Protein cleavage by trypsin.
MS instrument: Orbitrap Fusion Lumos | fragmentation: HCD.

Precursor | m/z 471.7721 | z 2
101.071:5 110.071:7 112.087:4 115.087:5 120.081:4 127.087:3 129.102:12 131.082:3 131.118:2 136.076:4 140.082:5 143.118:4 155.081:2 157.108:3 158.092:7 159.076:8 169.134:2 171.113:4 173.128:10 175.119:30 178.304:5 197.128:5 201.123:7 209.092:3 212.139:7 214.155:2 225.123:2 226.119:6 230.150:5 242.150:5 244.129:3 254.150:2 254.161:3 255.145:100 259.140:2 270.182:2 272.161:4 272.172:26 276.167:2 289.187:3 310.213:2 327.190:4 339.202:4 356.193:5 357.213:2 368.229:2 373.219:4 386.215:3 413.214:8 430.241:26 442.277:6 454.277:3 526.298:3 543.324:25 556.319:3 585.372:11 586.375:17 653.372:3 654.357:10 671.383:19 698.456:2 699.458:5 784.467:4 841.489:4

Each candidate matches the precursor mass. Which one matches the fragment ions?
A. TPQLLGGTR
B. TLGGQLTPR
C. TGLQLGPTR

Option C.

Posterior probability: 99%
Fragment matches: y1 (175.119); y4 (430.241); y5 (543.324); y6 (671.383); y6-NH3 (654.357); b2 (159.076); y4-NH3 (413.214); y1-NH3 (158.092); imm. Q (101.071); y3-NH3 (356.193); internal-LQ (242.150); imm. R-NH3 (112.087); y6-H2O 2+ (327.190); b3 (272.161); y3 (373.219); internal-GL-CO (143.118); internal-GL (171.113); y8 (841.489); y7 (784.467); y6-H2O (653.372); a2 (131.082); internal-GP-CO (127.087); y1-H2O (157.108); y5-NH3 (526.298); y2-NH3 (259.140); y2 (276.167); internal-GP (155.081); internal-LQ-CO (214.155); b3-H2O (254.150)